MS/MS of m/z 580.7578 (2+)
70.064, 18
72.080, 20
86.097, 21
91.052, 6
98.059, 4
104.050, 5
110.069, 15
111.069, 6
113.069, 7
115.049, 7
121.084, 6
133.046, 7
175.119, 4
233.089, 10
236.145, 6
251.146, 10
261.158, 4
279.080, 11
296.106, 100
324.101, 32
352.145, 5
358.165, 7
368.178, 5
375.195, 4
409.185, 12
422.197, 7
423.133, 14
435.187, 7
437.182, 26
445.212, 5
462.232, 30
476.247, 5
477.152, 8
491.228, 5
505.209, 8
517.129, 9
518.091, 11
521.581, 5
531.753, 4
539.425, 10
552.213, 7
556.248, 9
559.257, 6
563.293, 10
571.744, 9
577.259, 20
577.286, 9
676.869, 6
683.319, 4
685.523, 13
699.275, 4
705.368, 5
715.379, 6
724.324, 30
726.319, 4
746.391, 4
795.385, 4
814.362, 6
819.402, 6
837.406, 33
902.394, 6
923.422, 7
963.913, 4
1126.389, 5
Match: C[Carbamidomethyl]YLFDSAER (99%)
Elemental formula: C50H73N13O17S; Precursor error: +3.6 ppm; From protein: Phenylacetate-CoA oxygenase subunit PaaI (paaC, I3RB87); Taxon: Haloferax mediterranei; Measured neutral mass: 1159.501 Da; Order taken from the database: C1-Y2, A7-E8
Peak identities: 175.119 is y1, 375.195 is y3, 462.232 is y4, 577.259 is y5, 724.324 is y6, 837.406 is y7, 324.101 is b2, 437.182 is b3, 699.275 is b5, 445.212 is y4-NH3, 559.257 is y5-H2O, 819.402 is y7-H2O, 296.106 is a2, 409.185 is a3, 571.744 is precursor-H2O^2, 261.158 is int(LF), 86.097 is Imm-L/I

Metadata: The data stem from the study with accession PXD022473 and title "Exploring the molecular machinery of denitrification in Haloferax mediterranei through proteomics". The sample is from Haloferax mediterranei ATCC 33500. Recorded for this sample: strain: R-4 (ATCC 33500); material: membrane fraction (detergent micelles); genotype: wild type; treatment: anaerobic with 50 mM nitrate (denitrifying); time: 6 days anaerobic incubation; medium: 20% salt water with 0.5% yeast extract; extract: Triton X-100 solubilised membrane proteins; method: reversed-phase peptide LC, positive ESI QTOF, Auto MS/MS. Cleavage enzyme: trypsin. Fragmentation was carried out by CID.